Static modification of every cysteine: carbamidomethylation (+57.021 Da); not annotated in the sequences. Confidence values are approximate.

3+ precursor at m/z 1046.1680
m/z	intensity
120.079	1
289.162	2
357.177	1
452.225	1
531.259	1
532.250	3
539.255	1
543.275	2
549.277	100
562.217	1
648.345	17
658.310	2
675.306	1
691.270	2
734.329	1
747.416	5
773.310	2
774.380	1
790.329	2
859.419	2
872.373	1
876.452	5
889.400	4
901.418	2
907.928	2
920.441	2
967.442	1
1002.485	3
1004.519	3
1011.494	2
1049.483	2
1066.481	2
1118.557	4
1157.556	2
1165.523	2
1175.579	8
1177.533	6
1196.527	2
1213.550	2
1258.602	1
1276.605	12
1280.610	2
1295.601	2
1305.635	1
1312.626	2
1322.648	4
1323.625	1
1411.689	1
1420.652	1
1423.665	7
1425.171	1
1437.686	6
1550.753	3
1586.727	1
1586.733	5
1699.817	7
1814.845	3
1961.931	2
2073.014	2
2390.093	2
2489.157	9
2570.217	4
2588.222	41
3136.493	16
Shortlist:
1. GAVESVDDKFEVFYIDFGNQEVVPYNR, 0.99
Modifications: none; Formula: C143H206N34O46; Calculated monoisotopic mass: 3135.4825 Da; Precursor mass error: -0.1 ppm; Share of listed intensity explained: 85%; Backbone bonds with an ion: 19 of 26; Neutral mass: 3135.482 Da
Assigned peaks:
m/z 120.079: imm F
m/z 289.162: y2
m/z 357.177: b4
m/z 452.225: y3
m/z 532.250: y4-17
m/z 543.275: b6
m/z 549.277: y4
m/z 648.345: y5
m/z 658.310: b7
m/z 747.416: y6
m/z 876.452: y7
m/z 901.418: b9
m/z 907.928: b16(2+)
m/z 1004.519: y8
m/z 1118.557: y9
m/z 1157.556: y10-18
m/z 1175.579: y10
m/z 1177.533: b11
m/z 1258.602: b12-18
m/z 1276.605: b12
m/z 1305.635: y11-17
m/z 1322.648: y11
m/z 1420.652: y12-17
m/z 1423.665: b13
m/z 1437.686: y12
m/z 1550.753: y13
m/z 1586.733: b14
m/z 1699.817: b15
m/z 1814.845: b16
m/z 1961.931: b17
m/z 2390.093: b21
m/z 2489.157: b22
m/z 2570.217: b23-18
m/z 2588.222: b23
m/z 3136.493: p

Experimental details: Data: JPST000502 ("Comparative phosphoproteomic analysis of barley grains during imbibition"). Sample conditions: organism: Hordeum vulgare; strain: Golden Promise; material: embryo; extract: phosphopeptide enrichment (HAMMOC, titania). Digestion: trypsin. Acquisition instrument: TripleTOF 5600.